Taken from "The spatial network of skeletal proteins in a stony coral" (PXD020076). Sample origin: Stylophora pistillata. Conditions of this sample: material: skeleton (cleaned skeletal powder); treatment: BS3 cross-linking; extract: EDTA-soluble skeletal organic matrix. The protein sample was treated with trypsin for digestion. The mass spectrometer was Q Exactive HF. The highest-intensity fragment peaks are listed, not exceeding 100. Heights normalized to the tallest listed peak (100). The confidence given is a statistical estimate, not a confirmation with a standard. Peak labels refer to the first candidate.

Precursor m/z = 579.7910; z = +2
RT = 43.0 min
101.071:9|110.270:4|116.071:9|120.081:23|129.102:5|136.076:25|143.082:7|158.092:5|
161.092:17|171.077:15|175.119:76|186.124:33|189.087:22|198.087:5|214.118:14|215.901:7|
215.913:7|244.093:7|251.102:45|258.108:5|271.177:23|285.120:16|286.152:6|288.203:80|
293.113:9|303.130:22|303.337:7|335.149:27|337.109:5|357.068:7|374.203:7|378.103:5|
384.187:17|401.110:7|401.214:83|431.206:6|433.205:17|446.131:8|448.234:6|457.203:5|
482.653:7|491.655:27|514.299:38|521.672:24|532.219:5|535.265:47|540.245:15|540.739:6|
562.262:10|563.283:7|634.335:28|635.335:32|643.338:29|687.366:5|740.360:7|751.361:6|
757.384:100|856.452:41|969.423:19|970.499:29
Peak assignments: 757.384 y6, 401.214 y3, 175.119 y1, 856.452 y7, 514.299 y4, 186.124 int(NV-CO), 643.338 y5, 970.499 y8, 303.130 b3, 189.087 b2, 161.092 a2, 384.187 b4-H2O, 285.120 b3-H2O, 171.077 b2-H2O, 214.118 int(NV), 244.093 int(NE), 740.360 b7-H2O, 286.152 y2-H2O, 457.203 int(NVNE), 158.092 y1-NH3
Likeliest peptide: STNVNEIPER
Estimated confidence: very strong
Alternative assignments: none found
Elemental formula: C47H79N15O19 | Calculated monoisotopic mass: 1157.5677 Da | Bonds covered: 7 of 9 | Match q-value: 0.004 | Source protein: Hemicentin-1 (HMCN1, A0A2B4SKM3) | Measured neutral mass: 1157.567 Da